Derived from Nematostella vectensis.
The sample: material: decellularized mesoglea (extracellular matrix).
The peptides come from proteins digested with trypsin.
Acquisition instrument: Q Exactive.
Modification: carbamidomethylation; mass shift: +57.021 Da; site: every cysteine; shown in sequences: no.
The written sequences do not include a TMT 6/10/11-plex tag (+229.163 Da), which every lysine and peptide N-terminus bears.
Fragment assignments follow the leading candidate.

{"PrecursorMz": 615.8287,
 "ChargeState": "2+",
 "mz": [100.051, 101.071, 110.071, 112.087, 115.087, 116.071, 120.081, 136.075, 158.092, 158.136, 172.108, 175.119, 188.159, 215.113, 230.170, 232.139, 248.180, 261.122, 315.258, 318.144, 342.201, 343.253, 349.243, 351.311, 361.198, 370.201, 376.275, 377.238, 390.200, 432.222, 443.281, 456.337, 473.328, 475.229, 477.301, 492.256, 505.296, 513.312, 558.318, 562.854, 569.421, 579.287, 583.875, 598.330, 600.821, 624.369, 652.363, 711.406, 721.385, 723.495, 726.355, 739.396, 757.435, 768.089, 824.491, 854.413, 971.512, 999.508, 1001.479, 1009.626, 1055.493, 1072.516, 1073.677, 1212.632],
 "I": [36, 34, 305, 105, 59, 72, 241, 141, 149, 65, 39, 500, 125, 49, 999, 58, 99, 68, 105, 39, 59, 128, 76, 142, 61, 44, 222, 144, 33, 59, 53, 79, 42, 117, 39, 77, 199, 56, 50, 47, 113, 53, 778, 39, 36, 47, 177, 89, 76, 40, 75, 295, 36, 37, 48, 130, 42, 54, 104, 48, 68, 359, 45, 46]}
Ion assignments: imm Q = 101.071, imm R-NH3 = 112.087, imm F = 120.081, imm Y = 136.075, y1-NH3 = 158.092, y1 = 175.119, y2-NH3 = 215.113, intact tag = 230.170, y2 = 232.139, PYG internal = 318.144, a1 = 349.243, b1 = 377.238, y4-NH3 = 475.229, a2 = 477.301, y4 = 492.256, b2 = 505.296, y5 = 579.287, a3 = 624.369, b3 = 652.363, b4-H2O = 721.385, y6 = 726.355, b4 = 739.396, y7 = 854.413, a6 = 971.512, b6 = 999.508
Interpretation: FQFSPYGR - 0.99
Modified residues: only the fixed ones; Elemental formula: C56[13C]4H84N13[15N]O14; Calculated mass: 1229.6396 Da; Precursor mass error: +2.6 ppm; Explained intensity: 50%; Backbone bonds with an ion: 6 of 7; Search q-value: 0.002; Stretches of unproven order: P5-Y6